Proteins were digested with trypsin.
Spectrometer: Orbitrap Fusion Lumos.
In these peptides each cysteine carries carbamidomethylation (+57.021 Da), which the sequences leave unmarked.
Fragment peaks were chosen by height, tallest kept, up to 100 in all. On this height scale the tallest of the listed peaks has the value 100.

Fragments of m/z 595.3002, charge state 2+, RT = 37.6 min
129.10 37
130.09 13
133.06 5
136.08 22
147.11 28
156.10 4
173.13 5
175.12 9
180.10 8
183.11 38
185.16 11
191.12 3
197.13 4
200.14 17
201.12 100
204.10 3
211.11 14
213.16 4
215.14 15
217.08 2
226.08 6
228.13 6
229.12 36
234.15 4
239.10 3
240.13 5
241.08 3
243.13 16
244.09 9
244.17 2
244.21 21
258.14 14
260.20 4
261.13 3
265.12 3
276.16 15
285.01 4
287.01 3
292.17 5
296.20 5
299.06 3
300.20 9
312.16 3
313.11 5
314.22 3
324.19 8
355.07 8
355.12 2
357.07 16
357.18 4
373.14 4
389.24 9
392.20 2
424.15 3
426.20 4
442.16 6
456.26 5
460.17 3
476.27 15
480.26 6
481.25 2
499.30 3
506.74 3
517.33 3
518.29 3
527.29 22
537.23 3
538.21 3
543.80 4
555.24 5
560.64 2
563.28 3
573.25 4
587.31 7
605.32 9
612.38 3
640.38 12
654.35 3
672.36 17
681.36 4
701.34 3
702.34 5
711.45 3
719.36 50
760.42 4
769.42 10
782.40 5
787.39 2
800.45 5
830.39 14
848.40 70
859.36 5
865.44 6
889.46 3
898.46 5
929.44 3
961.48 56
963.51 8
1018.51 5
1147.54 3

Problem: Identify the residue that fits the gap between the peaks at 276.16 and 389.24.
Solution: The peaks are 113.08 apart, matching leucine or isoleucine (L/I) with residue mass 113.08.

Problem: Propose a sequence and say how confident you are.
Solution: EVIENESLEK
Est. probability: 0.99

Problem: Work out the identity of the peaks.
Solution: y1 +K (147.11), y2 +E (276.16), y3 +L (389.24), y4 +S (476.27), y5 +E (605.32), y6 +N (719.36), y7 +E (848.40), y8 +I (961.48), y8++ (481.25), b2 +EV (229.12), y1-H2O (129.10), y1-NH3 (130.09), y2-H2O (258.14), y5-H2O (587.31), y6-H2O (701.34), y6-NH3 (702.34), y7-H2O (830.39), b2-H2O (211.11), b3-H2O (324.19), a2 (201.12), int. VI-CO (185.16), int. VI (213.16), int. IE-CO (215.14), int. ES (217.08), int. EN-H2O (226.08), int. IE (243.13), int. EN (244.09), int. ENE-H2O (355.12), int. IEN (357.18), int. ENE (373.14), int. ENES (460.17)

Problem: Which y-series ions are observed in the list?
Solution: y1, y2, y3, y4, y5, y6, y7 and y8.

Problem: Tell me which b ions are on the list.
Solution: b2.

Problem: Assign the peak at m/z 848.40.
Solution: The m/z 848.40 peak is y7, meaning the last 7 residues (ENESLEK), charge 1+.

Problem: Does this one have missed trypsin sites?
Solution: The peptide contains none.